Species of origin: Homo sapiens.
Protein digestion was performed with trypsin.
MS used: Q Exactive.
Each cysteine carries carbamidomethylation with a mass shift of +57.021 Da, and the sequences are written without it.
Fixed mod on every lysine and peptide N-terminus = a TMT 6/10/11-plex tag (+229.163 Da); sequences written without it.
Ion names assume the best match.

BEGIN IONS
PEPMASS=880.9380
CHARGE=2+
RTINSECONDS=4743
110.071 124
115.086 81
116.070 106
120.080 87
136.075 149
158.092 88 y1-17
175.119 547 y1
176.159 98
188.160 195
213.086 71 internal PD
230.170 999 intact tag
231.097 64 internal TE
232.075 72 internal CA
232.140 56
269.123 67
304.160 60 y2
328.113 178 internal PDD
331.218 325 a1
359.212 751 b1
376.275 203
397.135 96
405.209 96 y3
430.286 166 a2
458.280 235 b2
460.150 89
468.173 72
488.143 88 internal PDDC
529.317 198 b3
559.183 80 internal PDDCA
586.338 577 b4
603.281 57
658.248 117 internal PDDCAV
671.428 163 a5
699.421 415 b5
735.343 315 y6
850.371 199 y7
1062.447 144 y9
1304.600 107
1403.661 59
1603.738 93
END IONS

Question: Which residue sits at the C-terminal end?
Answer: The residue is arginine (R).

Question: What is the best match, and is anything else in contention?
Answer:
  EVAGLPDDCAVTER (99%)

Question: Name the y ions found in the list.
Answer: y1, y2, y3, y6, y7 and y9.

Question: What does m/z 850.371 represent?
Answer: The peak at m/z 850.371 is y7: the last 7 residues (DCAVTER), charge 1+.